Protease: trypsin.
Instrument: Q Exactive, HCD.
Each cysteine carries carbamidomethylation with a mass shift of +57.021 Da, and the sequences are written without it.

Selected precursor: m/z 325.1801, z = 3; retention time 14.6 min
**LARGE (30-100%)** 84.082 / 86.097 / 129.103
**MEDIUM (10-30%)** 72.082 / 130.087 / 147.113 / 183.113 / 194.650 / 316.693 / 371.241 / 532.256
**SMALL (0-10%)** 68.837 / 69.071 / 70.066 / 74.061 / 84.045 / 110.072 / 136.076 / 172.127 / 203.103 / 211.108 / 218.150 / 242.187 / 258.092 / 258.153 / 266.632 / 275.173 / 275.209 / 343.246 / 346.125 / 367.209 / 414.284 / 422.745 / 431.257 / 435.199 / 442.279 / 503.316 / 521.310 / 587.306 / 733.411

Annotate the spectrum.
ion	m/z
y1	147.113
y1++	74.061
y2	275.173
y3	435.199
y4	532.256
y4++	266.632
b2	258.153
b3	371.241
b4	442.279
y1-H2O	129.103
y1-NH3	130.087
a3	343.246
a4	414.284
PC internal	258.092
imm P	70.066
imm Q-NH3	84.045
imm K-NH3	84.082
imm L/I	86.097

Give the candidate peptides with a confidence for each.
RTIAPCQK (prob. 99%)